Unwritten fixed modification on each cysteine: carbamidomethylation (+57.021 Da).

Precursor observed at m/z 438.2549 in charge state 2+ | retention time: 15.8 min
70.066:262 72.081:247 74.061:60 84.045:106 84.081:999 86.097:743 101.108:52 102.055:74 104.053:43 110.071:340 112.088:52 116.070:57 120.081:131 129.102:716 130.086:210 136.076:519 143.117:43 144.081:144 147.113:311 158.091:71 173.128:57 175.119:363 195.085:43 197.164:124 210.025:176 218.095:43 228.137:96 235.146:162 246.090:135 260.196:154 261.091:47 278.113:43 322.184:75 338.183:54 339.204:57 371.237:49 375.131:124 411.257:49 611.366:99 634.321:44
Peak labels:
m/z 147.113: y1 +K
m/z 260.196: y2 +L
m/z 634.321: y5 +NME
m/z 129.102: y1-H2O
m/z 130.086: y1-NH3
m/z 339.204: b3-NH3
m/z 101.108: a1
m/z 375.131: internal NME
m/z 84.045: imm(E-H2O)
m/z 84.081: imm(K-NH3)
m/z 86.097: imm(L/I)
m/z 102.055: imm(E)
m/z 104.053: imm(M)
Shortlist:
  KINMELK	95%
Modified residues: none
Calculated mass: 874.4946 Da
Mass error: +0.7 ppm
Bond coverage: 3 of 6
Order taken from the database: K1-I2, N3-E5

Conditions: Taxonomy: Mus musculus. Recorded for this sample: strain: C57BL/6J; material: retina; extract: global proteome (no glycan enrichment). The peptides come from proteins digested with trypsin. Spectra were recorded on LTQ Orbitrap Velos using HCD fragmentation.